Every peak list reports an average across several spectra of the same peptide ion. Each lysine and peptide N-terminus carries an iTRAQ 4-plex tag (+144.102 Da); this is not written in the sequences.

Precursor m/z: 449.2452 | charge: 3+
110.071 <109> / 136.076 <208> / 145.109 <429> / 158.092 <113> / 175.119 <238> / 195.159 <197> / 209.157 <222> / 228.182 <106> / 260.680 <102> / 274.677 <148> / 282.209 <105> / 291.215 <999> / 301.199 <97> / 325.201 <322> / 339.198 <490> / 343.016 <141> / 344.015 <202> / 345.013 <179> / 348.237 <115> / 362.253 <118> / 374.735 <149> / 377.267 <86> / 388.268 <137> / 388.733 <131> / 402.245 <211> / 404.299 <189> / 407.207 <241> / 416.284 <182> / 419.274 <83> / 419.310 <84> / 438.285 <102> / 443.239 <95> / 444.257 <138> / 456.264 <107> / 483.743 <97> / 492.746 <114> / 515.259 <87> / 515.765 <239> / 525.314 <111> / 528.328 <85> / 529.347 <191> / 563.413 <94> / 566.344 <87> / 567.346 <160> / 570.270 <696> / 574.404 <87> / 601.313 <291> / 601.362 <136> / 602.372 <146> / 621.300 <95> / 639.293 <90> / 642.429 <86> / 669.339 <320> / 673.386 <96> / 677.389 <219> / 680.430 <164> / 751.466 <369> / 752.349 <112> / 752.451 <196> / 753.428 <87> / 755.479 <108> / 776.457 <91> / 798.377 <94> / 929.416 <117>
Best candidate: KMEVYMTR (0.99)
Modified residues: only the fixed ones
Explained intensity: 34%
Stretches of unproven order: M6-T7
Explained peaks:
Imm-Y 136.076
intact tag 145.109
y1-17 158.092
y1 175.119
b1^2+ 209.157
b2^2+ 274.677
b3^2+ 339.198
b4^2+ 388.733
y3 407.207
precursor-18^3+ 443.239
y4 570.270
y5 669.339
b3 677.389
b4 776.457
y6 798.377
y7 929.416

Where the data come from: Organism: Plasmodium falciparum. Tandem mass spectra were obtained by HCD.